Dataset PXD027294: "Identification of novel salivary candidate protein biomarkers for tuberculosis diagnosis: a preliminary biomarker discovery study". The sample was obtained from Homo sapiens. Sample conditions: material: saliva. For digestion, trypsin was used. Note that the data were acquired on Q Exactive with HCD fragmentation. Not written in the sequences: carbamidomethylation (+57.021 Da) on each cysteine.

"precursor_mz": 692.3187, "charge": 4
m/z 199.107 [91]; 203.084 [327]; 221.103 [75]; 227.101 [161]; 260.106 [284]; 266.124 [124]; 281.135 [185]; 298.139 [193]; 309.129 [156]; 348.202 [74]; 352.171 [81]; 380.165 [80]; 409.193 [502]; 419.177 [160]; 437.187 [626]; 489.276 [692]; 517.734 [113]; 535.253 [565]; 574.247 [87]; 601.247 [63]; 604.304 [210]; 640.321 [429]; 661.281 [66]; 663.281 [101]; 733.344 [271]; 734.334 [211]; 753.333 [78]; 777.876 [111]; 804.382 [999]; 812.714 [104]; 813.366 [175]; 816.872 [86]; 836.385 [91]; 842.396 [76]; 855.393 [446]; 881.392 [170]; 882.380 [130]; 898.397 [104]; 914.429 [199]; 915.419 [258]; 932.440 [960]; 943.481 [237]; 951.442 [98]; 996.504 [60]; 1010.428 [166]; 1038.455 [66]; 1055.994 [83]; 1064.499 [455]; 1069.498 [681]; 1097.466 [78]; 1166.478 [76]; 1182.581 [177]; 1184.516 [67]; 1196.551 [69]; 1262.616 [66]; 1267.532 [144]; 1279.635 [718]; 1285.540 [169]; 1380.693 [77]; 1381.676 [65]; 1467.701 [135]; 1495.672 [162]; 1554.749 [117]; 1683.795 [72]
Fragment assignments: 199.11 [int(TP)], 203.08 [b2], 227.10 [int(PE)], 260.11 [b3], 266.12 [int(HQ)], 298.14 [int(PEA)], 309.13 [int(GGGH)], 348.20 [int(PLH)], 489.28 [y4], 535.25 [y9^2+], 574.25 [int(PEAFE)], 604.30 [y5], 640.32 [y11^2+], 661.28 [int(PEAFES)], 733.34 [y6], 777.88 [y14^2+], 804.38 [y7], 812.71 [y23^3+], 836.39 [y24^3+], 842.40 [y15^2+], 855.39 [y25^3+], 914.43 [y8-18], 915.42 [y8-17], 932.44 [y8], 951.44 [y17^2+], 1064.50 [y19^2+], 1069.50 [y9], 1182.58 [y10], 1262.62 [y11-17], 1279.64 [y11], 1380.69 [y12], 1467.70 [y13], 1554.75 [y14], 1683.80 [y15]
Match: AMGAGGGHPEAFESSTPLHQAEDSQVR
Confidence in the match: 0.99
Elemental formula: C115H176N36O42S | Theoretical neutral mass: 2765.2464 Da | Precursor mass error: -0.2 ppm | Bond coverage: 17 of 26 | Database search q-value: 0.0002 | Source protein: Alpha-2-macroglobulin-like protein 1 (A2ML1, A8K2U0) | Species: Homo sapiens | Observed mass: 2765.246 Da | Peptide ends: one end was not made by the enzyme | Order taken from the database: A1-M2, G5-H8, P9-E10, A11-F12, S24-R27